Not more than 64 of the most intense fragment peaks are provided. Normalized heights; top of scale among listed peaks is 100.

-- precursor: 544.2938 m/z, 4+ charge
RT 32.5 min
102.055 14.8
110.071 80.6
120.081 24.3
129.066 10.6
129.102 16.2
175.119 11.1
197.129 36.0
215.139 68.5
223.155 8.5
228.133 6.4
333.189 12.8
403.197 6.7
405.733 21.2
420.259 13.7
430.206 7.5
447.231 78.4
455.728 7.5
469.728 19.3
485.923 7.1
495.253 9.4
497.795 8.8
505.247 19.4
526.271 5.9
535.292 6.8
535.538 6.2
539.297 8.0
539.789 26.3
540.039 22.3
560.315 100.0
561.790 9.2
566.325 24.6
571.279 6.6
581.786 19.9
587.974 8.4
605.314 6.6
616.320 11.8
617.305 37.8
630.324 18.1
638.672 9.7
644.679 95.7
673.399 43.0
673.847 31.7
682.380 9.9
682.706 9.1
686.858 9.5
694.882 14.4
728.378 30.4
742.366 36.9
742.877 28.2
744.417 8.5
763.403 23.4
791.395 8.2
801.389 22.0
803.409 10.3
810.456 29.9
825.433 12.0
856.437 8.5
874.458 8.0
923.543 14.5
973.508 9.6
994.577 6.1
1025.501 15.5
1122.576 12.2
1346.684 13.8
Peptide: EIGIRPDFDHALHILNTGR (prob. 99%)
Mods: none
Molecular formula: C96H152N30O28
Precursor error: +3.2 ppm
Share of listed intensity explained: 67%
Backbone bonds with an ion: 13 of 18
Species: Akkermansia muciniphila
Neutral mass: 2173.146 Da
Assignments: y1 (175.119), y3 (333.189), y4 (447.231), y5 (560.315), y6 (673.399), y7 (810.456), y7(2+) (405.733), y8 (923.543), y9 (994.577), y9(2+) (497.795), y10(2+) (566.325), y14(2+) (803.409), y15(3+) (587.974), y17(3+) (644.679), y18(3+) (682.380), y4-NH3 (430.206), b7-H2O (763.403), b9-H2O (1025.501), b10-H2O(2+) (581.786), b11-H2O(2+) (617.305), b12-H2O (1346.684), b12-H2O(2+) (673.847), b13-NH3(2+) (742.877), a1 (102.055), a2 (215.139), parent-H2O(4+) (539.789), parent-NH3(4+) (540.039), LN internal (228.133), immonium H (110.071), immonium F (120.081)

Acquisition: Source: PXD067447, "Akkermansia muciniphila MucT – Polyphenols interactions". This one is from Akkermansia muciniphila ATCC BAA-835. Recorded for this sample: strain: MucT (ATCC BAA-835); material: cells; medium: basal medium; treatment: vehicle control; time: 12 h. Protein digestion was performed with trypsin. Instrument: Orbitrap Exploris 480; fragmentation: HCD.